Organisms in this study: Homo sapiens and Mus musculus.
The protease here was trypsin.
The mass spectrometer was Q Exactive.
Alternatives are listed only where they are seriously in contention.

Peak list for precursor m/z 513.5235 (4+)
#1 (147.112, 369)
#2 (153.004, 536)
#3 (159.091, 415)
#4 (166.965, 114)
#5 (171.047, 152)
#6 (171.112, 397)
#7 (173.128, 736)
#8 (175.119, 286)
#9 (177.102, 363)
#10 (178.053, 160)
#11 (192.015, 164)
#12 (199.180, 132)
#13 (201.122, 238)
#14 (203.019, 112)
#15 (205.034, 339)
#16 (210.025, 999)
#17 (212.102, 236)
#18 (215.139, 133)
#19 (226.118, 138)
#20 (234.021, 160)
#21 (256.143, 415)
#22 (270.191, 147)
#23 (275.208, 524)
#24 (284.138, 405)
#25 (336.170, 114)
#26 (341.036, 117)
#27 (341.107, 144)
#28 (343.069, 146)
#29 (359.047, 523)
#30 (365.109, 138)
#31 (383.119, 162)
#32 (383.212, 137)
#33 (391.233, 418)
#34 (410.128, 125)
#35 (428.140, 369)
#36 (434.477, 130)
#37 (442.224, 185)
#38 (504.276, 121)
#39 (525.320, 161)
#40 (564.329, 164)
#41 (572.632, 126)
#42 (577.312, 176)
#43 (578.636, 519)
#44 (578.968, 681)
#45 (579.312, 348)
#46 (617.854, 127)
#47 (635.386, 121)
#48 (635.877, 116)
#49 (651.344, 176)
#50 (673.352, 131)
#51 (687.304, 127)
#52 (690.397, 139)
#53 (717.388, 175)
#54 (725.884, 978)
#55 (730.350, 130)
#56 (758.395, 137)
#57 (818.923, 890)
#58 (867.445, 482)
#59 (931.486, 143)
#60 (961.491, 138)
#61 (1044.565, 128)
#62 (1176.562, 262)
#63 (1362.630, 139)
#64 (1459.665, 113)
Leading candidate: IGFPWSEIRNISFNDKK 0.99
Intensity explained: 32%; Bond coverage: 8 of 16; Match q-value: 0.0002; Precursor neutral mass: 2050.065 Da
Interpreted peaks: 147.112 [y1+] | 159.091 [W immonium] | 171.112 [b2+] | 275.208 [y2+] | 504.276 [y4+] | 578.636 [y14+++] | 578.968 [y14+++ isotope] | 651.344 [y5+] | 725.884 [y12++] | 818.923 [y13++] | 867.445 [y14++]